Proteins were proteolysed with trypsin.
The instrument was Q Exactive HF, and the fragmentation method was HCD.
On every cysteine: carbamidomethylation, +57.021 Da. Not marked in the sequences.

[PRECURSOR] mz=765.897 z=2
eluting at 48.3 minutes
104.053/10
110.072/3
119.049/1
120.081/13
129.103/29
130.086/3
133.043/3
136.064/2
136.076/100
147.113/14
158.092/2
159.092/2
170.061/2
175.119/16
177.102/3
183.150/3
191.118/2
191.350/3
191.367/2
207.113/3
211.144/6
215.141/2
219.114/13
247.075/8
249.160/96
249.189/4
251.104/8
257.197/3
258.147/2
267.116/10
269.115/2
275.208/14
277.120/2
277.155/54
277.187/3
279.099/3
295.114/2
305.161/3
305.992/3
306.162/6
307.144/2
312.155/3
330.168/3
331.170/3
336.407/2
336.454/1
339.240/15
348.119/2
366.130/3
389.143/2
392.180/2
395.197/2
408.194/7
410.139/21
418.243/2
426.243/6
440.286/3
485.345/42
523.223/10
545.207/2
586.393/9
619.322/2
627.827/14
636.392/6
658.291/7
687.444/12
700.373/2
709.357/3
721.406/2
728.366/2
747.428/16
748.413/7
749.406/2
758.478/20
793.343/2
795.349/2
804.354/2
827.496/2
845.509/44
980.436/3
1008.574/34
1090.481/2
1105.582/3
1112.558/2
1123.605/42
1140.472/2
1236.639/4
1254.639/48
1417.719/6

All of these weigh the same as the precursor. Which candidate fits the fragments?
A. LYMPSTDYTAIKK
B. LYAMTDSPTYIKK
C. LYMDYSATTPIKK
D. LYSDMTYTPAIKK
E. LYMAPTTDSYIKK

Answer: C
Matched b and y ion counts: 9 for A, 8 for B, 15 for C, 7 for D and 10 for E.

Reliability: confident
Peak annotations: [(136.076, "imm. Y"), (249.160, "a2"), (277.155, "b2"), (1254.639, "y11"), (845.509, "y8"), (485.345, "y4"), (1123.605, "y10"), (1008.574, "y9"), (129.103, "y1-H2O"), (410.139, "YMD internal"), (758.478, "y7"), (339.240, "PIK internal"), (275.208, "y2"), (627.827, "y11 2+"), (147.113, "y1"), (687.444, "y6"), (104.053, "imm. M"), (267.116, "YM-CO internal"), (523.223, "b4"), (586.393, "y5"), (247.075, "MD internal"), (251.104, "YS internal"), (408.194, "b3"), (211.144, "PI internal"), (1236.639, "y11-H2O"), (1105.582, "y10-H2O"), (183.150, "PI-CO internal"), (130.086, "y1-NH3"), (366.130, "DYS internal"), (279.099, "DY internal"), (257.197, "y2-H2O"), (440.286, "TPIK internal"), (709.357, "y12 2+"), (348.119, "DYS-H2O internal"), (295.114, "YM internal"), (827.496, "y8-H2O")]